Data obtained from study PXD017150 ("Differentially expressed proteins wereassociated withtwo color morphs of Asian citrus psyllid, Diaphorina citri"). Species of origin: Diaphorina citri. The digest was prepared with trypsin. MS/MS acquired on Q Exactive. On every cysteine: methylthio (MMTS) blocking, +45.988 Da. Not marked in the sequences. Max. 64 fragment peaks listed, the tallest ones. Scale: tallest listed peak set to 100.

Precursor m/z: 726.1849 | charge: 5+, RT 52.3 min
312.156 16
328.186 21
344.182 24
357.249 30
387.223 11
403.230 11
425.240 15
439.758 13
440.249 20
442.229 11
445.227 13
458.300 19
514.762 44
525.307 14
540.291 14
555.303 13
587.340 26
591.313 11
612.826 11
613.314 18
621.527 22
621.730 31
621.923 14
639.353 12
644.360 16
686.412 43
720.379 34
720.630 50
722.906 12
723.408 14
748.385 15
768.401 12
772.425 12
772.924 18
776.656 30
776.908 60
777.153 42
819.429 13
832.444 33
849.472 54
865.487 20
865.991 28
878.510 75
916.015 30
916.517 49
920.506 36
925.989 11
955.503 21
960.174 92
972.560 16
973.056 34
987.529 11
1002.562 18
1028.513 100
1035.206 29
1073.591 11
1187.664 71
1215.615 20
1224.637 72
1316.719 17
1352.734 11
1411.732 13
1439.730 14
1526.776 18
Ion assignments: 403.230 y3+ +VER | 540.291 y4+ +H | 639.353 y5+ +V | 768.401 y6+ +E | 1028.513 y8+ +PY | 514.762 y8++ | 1224.637 y10+ +PV | 612.826 y10++ | 1352.734 y11+ +K | 832.444 y14++ +PVD | 555.303 y14+++ | 960.174 y24+++ | 1035.206 y26+++ +PQ | 328.186 b3+ +VEV | 425.240 b4+ +P | 312.156 int PVD | 440.249 int PVDK
First choice: VEVPVPQPYNVERPVPYPVDKPVPYEVHVER
Posterior probability: 90%
Modified residues: none | Formula: C169H256N42O47 | Monoisotopic mass: 3625.8933 Da | Mass error: -1.4 ppm | Intensity explained: 31% | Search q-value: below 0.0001 | Taxon: Diaphorina citri | Neutral mass: 3625.888 Da | Residues the ladder does not order: V1-V3, P6-Q7, P8-Y17, P18-D20, P22-V23, P24-Y25, V29-R31
Another precursor seems to contribute: TEITSVVKEPGLAYVETPIK (3+), giving 344.182 b3+ | 357.249 y3+ | 445.227 b4+ | 458.300 y4+ | 587.340 y5+ | 686.412 y6+ | 849.472 y7+ | 920.506 y8+ | 1187.664 y11+ | 1316.719 y12+